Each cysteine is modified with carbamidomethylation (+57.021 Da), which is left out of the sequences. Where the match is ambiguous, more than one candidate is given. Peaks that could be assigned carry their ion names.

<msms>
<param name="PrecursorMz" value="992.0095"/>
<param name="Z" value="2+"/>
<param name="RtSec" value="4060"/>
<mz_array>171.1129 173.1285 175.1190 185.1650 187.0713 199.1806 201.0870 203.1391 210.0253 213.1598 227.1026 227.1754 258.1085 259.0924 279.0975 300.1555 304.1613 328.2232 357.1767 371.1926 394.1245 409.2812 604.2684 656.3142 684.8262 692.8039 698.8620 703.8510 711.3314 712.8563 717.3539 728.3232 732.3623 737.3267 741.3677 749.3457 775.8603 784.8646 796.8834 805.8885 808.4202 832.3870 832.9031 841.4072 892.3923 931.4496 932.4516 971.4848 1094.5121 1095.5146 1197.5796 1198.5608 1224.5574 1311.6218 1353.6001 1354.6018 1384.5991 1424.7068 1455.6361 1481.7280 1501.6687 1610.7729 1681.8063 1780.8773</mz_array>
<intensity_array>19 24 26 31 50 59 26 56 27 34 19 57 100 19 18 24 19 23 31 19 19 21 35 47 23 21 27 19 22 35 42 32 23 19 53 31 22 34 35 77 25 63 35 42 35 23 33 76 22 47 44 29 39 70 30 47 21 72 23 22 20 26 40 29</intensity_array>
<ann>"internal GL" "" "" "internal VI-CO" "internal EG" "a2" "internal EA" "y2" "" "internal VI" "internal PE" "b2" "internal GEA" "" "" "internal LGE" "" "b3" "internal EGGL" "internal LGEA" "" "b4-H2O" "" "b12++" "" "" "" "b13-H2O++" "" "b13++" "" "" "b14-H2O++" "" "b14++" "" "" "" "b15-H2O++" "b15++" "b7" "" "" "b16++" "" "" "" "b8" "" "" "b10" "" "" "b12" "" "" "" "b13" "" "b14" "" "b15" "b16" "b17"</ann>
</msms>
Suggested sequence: ILTVEDHYPEGGLGEAVIA [very strong]
PTMs: none; Molecular formula: C89H139N21O30; Theoretical neutral mass: 1981.9997 Da; Error: +2.4 ppm; Intensity explained: 58%; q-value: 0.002; Measured neutral mass: 1982.004 Da; Stretches of unproven order: V4-H7, P9-E10, I18-A19

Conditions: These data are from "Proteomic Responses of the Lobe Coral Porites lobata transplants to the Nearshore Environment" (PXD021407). Species sampled: Porites lobata. Reciprocal transplant experiment with lobe coral colonies from a polluted nearshore site and a less polluted offshore site, testing whether the populations are locally adapted. Fragments of three colonies per population were back- or cross-transplanted for 30 days (4 origin-by-site treatments) and the coral host proteome was compared. Digestion was done with trypsin. Instrument and fragmentation method: Q Exactive, HCD.